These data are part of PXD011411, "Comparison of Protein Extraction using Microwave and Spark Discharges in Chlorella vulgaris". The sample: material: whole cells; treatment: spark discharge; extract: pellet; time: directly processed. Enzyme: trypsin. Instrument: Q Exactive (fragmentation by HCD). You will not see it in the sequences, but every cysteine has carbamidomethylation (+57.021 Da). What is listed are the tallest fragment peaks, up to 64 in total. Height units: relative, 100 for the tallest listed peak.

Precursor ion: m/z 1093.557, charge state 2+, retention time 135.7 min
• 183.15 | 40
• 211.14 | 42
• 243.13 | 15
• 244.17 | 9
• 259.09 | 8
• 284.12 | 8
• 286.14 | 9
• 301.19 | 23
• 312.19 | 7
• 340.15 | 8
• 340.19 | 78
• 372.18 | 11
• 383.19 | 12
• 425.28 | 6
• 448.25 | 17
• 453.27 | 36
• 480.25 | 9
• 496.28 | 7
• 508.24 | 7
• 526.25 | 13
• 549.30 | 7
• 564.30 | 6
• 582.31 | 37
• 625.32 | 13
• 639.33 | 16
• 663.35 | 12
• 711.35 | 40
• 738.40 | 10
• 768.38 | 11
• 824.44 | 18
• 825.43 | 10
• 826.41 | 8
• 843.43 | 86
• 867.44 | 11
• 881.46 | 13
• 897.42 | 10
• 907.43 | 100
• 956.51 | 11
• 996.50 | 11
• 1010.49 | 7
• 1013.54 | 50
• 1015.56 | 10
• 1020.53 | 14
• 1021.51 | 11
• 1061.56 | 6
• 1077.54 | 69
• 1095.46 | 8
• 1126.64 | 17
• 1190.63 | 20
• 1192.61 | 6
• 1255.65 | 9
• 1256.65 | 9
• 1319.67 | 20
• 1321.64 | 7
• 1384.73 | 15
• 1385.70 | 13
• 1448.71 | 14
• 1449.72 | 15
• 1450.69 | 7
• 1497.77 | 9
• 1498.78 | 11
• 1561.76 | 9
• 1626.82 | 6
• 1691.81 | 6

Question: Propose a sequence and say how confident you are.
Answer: ADVPLELEEIGLPM[Oxidation]NTFGPK 99%

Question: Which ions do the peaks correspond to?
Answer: y2+ (244.17), b3+ (286.14), y3+ (301.19), PLE internal (340.19), ELE internal (372.18), b4+ (383.19), y4+ (448.25), PLEL internal (453.27), b5+ (496.28), y5+ (549.30), PLELE internal (582.31), b6+ (625.32), y6+ (663.35), PLELEE internal (711.35), b7+ (738.40), y8-CH4SO+ (843.43), b8+ (867.44), y8+ (907.43), b9+ (996.50), y10-CH4SO+ (1013.54), precursor-CH4SO++ (1061.56), y10+ (1077.54), y11+ (1190.63), y12+ (1319.67), y13+ (1448.71), y13+ isotope (1449.72)

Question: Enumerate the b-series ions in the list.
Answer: b3, b4, b5, b6, b7, b8 and b9.

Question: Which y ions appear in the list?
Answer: y2, y3, y4, y5, y6, y8, y10, y11, y12 and y13.